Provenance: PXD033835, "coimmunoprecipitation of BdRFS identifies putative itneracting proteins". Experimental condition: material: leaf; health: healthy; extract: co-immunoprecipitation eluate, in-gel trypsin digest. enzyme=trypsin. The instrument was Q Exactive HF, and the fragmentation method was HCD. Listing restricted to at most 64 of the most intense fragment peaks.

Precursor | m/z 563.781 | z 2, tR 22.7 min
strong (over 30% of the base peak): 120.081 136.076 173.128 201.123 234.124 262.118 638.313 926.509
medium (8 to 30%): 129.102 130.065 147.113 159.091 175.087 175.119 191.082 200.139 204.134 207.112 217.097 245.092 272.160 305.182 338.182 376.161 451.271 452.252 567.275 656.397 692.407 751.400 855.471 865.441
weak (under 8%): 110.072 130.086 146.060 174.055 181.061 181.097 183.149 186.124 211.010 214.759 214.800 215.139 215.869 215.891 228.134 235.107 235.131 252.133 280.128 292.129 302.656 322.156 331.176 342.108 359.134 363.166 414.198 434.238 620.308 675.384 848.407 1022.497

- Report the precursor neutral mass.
  By the relation M = (m/z − 1.00728) × 2, M is 1125.547 Da.

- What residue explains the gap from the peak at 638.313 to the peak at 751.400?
  The observed gap, 113.087, agrees with the residue mass of leucine or isoleucine (L/I), 113.084.

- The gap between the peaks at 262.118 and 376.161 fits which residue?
  Subtraction gives 114.043, which matches the residue mass of asparagine (N) (114.043).

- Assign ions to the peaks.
  - y(1) +K, 147.11
- y(2) +G, 204.13
- y(3) +T, 305.18
- y(4) +F, 452.25
- y(5) +D, 567.28
- y(6) +A, 638.31
- y(7) +I, 751.40
- y(8) +N, 865.44
- b(2) +NF, 262.12
- b(3) +N, 376.16
- y(1)-H2O, 129.10
- y(1)-NH3, 130.09
- y(2)-H2O, 186.12
- y(4)-H2O, 434.24
- y(6)-H2O, 620.31
- y(8)-NH3, 848.41
- b(2)-NH3, 245.09
- b(3)-NH3, 359.13
- a(2), 234.12
- int NIAD, 414.20
- immonium F, 120.08

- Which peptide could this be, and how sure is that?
  1. NFNIADFTGK	99%
Probable co-eluting peptide: SLAYQILYR [z=2] - y(1) 175.12, b(2) 201.12, b(3) 272.16, y(2) 338.18, y(5) 692.41, y(6) 855.47, y(7) 926.51